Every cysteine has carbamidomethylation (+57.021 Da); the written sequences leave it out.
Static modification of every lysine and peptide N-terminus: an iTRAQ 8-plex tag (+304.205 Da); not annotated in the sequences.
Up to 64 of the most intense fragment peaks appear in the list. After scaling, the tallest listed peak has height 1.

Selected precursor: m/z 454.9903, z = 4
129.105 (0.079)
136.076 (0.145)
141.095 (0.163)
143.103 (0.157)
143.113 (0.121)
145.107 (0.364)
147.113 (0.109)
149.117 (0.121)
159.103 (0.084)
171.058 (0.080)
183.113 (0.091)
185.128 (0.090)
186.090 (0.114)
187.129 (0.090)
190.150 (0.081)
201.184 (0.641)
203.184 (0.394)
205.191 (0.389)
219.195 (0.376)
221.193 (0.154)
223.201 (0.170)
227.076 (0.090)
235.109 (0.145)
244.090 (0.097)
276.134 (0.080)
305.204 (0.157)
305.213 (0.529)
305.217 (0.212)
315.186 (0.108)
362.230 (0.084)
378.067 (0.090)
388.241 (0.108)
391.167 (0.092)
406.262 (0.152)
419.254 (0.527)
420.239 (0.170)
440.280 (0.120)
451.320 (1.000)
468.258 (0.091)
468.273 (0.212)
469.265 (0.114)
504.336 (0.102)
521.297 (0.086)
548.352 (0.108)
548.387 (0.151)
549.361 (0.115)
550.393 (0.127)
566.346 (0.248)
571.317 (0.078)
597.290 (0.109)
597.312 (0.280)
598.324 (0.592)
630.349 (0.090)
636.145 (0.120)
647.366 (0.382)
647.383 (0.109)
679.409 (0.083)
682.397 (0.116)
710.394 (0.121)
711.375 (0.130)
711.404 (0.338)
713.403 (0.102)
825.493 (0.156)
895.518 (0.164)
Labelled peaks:
y1 +K: 451.320
y3 +EM: 711.404
b1 +N: 419.254
a2: 504.336
cleaved tag: 305.213
Suggested sequence: NLQMWEEMK
Match confidence: probable
Modified residues: only the fixed ones
Intensity explained: 21%
Backbone bonds with an ion: 3 of 8
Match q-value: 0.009
From protein: Glutamate--tRNA ligase (EPRS1, A0ABI7W2Q3)
Taxon: Felis catus
Measured neutral mass: 1815.932 Da
Residues the ladder does not order: L2-E6, E7-M8

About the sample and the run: Sample organism: Felis catus. Recorded for this sample: time: 7 days post-infection. Digest: trypsin. The measurements were made on TripleTOF 5600.